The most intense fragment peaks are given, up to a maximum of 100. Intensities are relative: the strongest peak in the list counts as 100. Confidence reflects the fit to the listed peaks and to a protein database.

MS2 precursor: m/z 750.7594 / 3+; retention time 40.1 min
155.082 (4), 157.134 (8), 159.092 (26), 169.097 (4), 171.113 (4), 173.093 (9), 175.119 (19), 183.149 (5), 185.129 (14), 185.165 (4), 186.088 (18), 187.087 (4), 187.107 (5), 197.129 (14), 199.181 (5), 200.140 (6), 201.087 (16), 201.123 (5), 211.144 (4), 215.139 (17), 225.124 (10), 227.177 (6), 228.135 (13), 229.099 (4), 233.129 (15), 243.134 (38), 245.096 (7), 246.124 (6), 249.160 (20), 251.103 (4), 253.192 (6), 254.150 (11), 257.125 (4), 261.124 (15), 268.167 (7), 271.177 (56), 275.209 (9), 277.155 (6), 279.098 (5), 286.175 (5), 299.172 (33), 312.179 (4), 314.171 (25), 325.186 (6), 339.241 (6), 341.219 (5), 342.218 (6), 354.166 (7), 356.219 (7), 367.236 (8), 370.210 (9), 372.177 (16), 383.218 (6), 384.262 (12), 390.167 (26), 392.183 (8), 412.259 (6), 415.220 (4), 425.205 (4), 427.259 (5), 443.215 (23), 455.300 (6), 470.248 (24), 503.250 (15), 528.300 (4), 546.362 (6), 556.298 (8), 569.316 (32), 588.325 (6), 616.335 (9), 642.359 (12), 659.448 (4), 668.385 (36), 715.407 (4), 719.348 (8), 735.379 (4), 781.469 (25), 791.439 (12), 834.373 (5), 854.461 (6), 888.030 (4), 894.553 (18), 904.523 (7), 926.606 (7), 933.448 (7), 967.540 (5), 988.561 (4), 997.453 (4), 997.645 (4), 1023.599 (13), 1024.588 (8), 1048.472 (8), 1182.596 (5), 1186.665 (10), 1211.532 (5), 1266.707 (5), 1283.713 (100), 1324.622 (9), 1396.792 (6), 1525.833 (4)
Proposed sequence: AGGILAELEIPYELLVVSAHR (confidence 0.99)
Mods: none | Elemental formula: C103H168N26O30 | Calculated monoisotopic mass: 2249.2420 Da | Error: +6.4 ppm | Share of listed intensity explained: 54% | Bonds covered: 16 of 20 | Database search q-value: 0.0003 | Protein: N5-carboxyaminoimidazole ribonucleotide mutase (purE, A0A0K2GI72) | Location: 42-62 | Taxon: Nitrospira moscoviensis | Neutral mass: 2249.256 Da
Fragment assignments: 1283.71 = y(11) | 271.18 = a(4) | 668.39 = y(6) | 299.17 = b(4) | 569.32 = y(5) | 390.17 = internal PYE | 781.47 = y(7) | 314.17 = internal LAE | 470.25 = y(4) | 443.22 = internal AELE | 175.12 = y(1) | 186.09 = b(3) | 894.55 = y(8) | 372.18 = internal ELE | 503.25 = internal EIPY | 228.14 = internal GGI | 1023.60 = y(9) | 384.26 = a(5) | 642.36 = y(11)++ | 1186.67 = y(10) | 616.34 = internal PYELL | 268.17 = internal VVS-H2O | 356.22 = internal LEI | 354.17 = internal ELE-H2O | 854.46 = b(9) | 412.26 = b(5) | 383.22 = y(3) | 1396.79 = y(12) | 286.18 = internal VVS | 341.22 = internal GGIL | 427.26 = internal ILAE | 967.54 = b(10) | 312.18 = y(2) | 1525.83 = y(13) | 715.41 = internal PYELLV

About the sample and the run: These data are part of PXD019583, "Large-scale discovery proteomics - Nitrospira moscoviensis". Taxon: Nitrospira moscoviensis. Recorded for this sample: strain: M-1; genome: NZ_CP011801.1; material: cells; medium: NOB mineral salts medium with nitrite; setting: membrane bioreactor, steady state; extract: membrane protein fraction (DDM solubilised). Protease: trypsin. What were the spectra measured on? Q Exactive.